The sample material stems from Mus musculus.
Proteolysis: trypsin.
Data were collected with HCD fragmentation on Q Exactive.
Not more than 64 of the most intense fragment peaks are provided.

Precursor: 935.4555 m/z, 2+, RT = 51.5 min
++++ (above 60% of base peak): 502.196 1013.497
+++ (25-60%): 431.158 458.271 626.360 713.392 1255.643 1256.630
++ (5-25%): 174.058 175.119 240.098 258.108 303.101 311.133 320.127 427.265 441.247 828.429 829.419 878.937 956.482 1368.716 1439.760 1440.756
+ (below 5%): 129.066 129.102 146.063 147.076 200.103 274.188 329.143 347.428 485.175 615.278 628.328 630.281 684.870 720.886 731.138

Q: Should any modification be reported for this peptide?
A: Yes. To be listed: acetylation on the N-terminus and a diglycine remnant of ubiquitin on K6.

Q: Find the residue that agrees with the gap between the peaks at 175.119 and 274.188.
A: Gap: 99.069 | Match: valine (V) | Residue mass: 99.068

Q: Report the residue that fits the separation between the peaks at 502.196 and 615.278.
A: The spacing of 113.082 matches leucine or isoleucine (L/I), whose residue mass is 113.084.

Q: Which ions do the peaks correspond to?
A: 175.12 (y1 +R) | 274.19 (y2 +V) | 458.27 (y4 +PS) | 626.36 (y6 +PA) | 713.39 (y7 +S) | 828.43 (y8 +D) | 956.48 (y9 +Q) | 1013.50 (y10 +G) | 1255.64 (y11 +K(gg)) | 628.33 (y11++) | 1368.72 (y12 +L) | 684.87 (y12++) | 1439.76 (y13 +A) | 174.06 (b1 +(ac)-M) | 303.10 (b2 +E) | 431.16 (b3 +Q) | 502.20 (b4 +A) | 615.28 (b5 +L) | 441.25 (y4-NH3) | 485.18 (b4-NH3) | 146.06 (a1) | 200.10 (int(QA)) | 240.10 (int(EQ-H2O)) | 258.11 (int(EQ)) | 311.13 (int(EQA-H2O)) | 329.14 (int(EQA)) | 427.27 (int(ALK(gg))) | 1440.76 (y13 M+1)

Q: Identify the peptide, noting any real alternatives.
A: (ac)-MEQALK(gg)GQDSPAPSVR (confidence 99%)

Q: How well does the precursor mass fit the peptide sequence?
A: From the calculated m/z, 935.4598, an error of -4.6 ppm follows.

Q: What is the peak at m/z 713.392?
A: Peak m/z 713.392 -> y7: the last 7 residues (SPAPSVR), charge 1+.

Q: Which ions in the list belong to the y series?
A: y1, y2, y4, y6, y7, y8, y9, y10, y11, y12 and y13.